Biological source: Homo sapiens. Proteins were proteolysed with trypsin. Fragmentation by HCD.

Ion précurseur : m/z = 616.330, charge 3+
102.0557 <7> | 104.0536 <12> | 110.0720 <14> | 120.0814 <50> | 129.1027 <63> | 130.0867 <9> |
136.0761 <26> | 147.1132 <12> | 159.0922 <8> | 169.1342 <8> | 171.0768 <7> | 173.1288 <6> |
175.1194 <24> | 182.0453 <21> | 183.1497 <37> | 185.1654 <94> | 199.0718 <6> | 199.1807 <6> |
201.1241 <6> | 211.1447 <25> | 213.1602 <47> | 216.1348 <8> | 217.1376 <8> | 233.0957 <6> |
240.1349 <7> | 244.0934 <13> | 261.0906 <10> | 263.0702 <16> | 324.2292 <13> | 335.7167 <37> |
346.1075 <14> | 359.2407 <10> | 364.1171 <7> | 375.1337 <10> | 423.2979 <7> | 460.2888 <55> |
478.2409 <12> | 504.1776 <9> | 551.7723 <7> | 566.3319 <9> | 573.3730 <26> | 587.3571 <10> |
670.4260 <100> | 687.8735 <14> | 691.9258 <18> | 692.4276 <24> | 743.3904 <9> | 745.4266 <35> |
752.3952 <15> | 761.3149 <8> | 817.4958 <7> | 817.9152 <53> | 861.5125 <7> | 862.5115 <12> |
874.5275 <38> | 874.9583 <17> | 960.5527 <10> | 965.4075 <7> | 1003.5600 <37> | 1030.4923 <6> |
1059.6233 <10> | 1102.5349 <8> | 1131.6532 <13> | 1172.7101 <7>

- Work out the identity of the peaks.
  - y1 +R, 175.1194
- y3 +AL, 359.2407
- y4 +T, 460.2888
- y5 +I, 573.3730
- y6 +P, 670.4260
- y6^2, 335.7167
- y7 +F, 817.4958
- y9 +EG, 1003.5600
- y10 +K, 1131.6532
- y10^2, 566.3319
- y12^2 +NE, 687.8735
- y13^2 +E, 752.3952
- y14^2 +M, 817.9152
- b2 +VL, 213.1602
- b9, 1030.4923
- y13-H2O^2, 743.3904
- a2, 185.1654
- internal PI-CO, 183.1497
- internal PI, 211.1447
- internal ME-CO, 233.0957
- internal EN, 244.0934
- internal ME, 261.0906
- internal MEN, 375.1337
- internal MENE, 504.1776
- immonium E, 102.0557
- immonium M, 104.0536
- immonium F, 120.0814

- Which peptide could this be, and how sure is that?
  VLMENEKEGFPITALR
Assignment confidence: 99%

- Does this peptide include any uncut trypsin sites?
  1 left uncut: after K7.

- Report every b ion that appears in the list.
  b2 and b9.

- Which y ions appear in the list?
  y1, y3, y4, y5, y6, y7, y9, y10, y12, y13 and y14.

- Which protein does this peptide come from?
  Cyclin-dependent kinase 9 (CDK9, P50750), residues 50 to 65.